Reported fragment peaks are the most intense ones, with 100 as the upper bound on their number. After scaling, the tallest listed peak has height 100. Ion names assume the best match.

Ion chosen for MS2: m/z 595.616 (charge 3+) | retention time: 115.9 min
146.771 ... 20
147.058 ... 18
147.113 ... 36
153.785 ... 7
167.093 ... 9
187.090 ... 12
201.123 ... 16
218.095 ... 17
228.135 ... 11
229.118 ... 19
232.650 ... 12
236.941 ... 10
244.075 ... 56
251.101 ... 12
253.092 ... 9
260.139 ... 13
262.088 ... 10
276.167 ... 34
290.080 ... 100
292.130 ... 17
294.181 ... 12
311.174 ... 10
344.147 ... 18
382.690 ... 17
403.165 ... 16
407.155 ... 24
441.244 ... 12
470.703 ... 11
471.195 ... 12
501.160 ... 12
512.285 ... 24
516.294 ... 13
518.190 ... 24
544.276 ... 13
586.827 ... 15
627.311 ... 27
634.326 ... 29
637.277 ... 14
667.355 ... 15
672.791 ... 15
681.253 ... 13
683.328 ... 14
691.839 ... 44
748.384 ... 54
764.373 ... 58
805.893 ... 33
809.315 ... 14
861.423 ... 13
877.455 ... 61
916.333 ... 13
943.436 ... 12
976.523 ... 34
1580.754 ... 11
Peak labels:
* 147.058 = a1
* 147.113 = y1
* 201.123 = int DI-CO
* 228.135 = int QV
* 229.118 = int DI
* 253.092 = int HD
* 262.088 = a2
* 290.080 = b2
* 292.130 = int YQ
* 294.181 = y2
* 344.147 = int DID
* 382.690 = y6^2
* 403.165 = b3
* 407.155 = int DYQ
* 441.244 = y3
* 471.195 = int HDAF
* 512.285 = y4
* 518.190 = b4
* 544.276 = y9-NH3^2
* 627.311 = y5
* 634.326 = y10^2
* 637.277 = b10^2
* 672.791 = b11^2
* 681.253 = b5
* 683.328 = y11-NH3^2
* 691.839 = y11^2
* 748.384 = y12^2
* 764.373 = y6
* 805.893 = y13^2
* 809.315 = b6
* 877.455 = y7
* 976.523 = y8
Suggested sequence: [Carbamyl]-MDIDYQVLHDAFFK
Reliability: 0.85
Competing matches: none
PTMs: carbamylation on the N-terminus | Explained intensity: 72% | Bonds covered: 13 of 13 | Residues the ladder does not order: none

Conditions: The sample is from Arabidopsis thaliana. Digested with trypsin.